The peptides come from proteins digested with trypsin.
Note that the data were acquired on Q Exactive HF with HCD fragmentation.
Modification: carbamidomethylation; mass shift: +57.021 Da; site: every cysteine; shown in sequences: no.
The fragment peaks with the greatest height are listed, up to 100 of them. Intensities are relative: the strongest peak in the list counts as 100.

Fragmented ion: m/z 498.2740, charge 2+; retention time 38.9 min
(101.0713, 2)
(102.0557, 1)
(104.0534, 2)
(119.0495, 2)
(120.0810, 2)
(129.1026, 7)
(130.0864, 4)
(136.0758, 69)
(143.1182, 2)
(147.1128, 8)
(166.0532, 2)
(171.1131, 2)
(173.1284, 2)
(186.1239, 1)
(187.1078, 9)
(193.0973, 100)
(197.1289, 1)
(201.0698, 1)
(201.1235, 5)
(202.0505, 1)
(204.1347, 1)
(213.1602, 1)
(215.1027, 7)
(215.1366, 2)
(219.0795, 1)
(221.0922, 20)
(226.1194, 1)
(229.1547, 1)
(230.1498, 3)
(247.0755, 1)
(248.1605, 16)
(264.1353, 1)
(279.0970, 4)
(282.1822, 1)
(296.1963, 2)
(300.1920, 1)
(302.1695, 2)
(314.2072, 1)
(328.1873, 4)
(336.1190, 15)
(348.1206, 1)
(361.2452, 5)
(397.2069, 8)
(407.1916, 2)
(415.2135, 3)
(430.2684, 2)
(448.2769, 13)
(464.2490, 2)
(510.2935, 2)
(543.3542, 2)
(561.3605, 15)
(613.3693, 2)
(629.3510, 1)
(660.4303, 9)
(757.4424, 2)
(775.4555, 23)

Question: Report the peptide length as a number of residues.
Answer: It contains 9 residues.

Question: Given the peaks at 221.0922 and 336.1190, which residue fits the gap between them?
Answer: Here the gap is 115.0268, a match for aspartate (D) with its residue mass of 115.0269.

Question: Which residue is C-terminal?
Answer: K = lysine.

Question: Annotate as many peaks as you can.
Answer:
y1-H2O 129.1026
y1-NH3 130.0864
immonium Y 136.0758
y1 147.1128
internal LS-CO 173.1284
internal DV-CO 187.1078
a2 193.0973
internal LS 201.1235
internal VL 213.1602
internal DV 215.1027
b2 221.0922
y2-H2O 230.1498
y2 248.1605
internal YD 279.0970
internal VLS-H2O 282.1822
internal LSL-H2O 296.1963
internal VLS 300.1920
internal SLT 302.1695
internal LSL 314.2072
internal DVL 328.1873
b3 336.1190
y3 361.2452
y4-H2O 430.2684
y4 448.2769
y5-H2O 543.3542
y5 561.3605
y6 660.4303
y7-H2O 757.4424
y7 775.4555

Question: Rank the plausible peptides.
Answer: GYDVLSLTK (confidence 99%)

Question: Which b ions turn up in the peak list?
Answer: b2 and b3.

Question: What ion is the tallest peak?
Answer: m/z 193.0973 is identified as a2, representing the first 2 residues (GY), charge 1+, minus CO.

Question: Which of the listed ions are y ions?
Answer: y1, y2, y3, y4, y5, y6 and y7.

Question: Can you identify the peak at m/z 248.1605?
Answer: The peak at m/z 248.1605 is y2: the last 2 residues (TK), charge 1+.